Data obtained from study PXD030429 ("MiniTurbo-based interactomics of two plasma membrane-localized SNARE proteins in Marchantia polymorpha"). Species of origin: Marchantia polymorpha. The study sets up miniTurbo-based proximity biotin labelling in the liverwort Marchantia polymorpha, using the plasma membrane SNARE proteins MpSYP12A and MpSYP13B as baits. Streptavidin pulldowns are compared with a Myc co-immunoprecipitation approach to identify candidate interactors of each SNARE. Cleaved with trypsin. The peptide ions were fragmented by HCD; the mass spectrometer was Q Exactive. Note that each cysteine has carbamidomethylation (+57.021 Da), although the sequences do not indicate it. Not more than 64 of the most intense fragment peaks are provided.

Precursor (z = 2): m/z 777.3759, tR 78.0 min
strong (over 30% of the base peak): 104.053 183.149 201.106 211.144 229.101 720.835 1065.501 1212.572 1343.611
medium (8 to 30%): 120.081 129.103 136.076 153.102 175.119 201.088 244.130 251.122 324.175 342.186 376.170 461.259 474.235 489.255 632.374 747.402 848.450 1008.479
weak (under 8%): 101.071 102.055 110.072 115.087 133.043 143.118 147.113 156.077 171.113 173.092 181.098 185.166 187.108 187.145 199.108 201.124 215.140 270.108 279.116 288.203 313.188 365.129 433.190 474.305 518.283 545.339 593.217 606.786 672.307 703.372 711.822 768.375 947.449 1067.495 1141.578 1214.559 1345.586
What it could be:
  LPMFGCTDSASVLR (confidence 99%)
Chemical formula: C66H108N18O21S2 | Theoretical neutral mass: 1552.7378 Da | Precursor error: -0.3 ppm | Explained intensity: 79% | Cleavages seen: 12 of 13 | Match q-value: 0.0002 | Order taken from the database: S11-V12
Interpreted peaks:
immonium M: 104.053
immonium F: 120.081
immonium C(cam): 133.043
y1: 175.119
a2: 183.149
int(SV): 187.108
int(PM-CO): 201.106
b2: 211.144
int(PM): 229.101
int(MF-CO): 251.122
int(MF): 279.116
y2: 288.203
b3-H2O: 324.175
b3: 342.186
int(FGC): 365.129
int(PMF): 376.170
int(PMFG): 433.190
a4: 461.259
y4: 474.305
b4: 489.255
y5: 545.339
y11++: 606.786
y6: 632.374
y12++: 672.307
y13++: 720.835
y7: 747.402
prec-H2O++: 768.375
y8: 848.450
y9: 1008.479
y10: 1065.501
y11: 1212.572
y12: 1343.611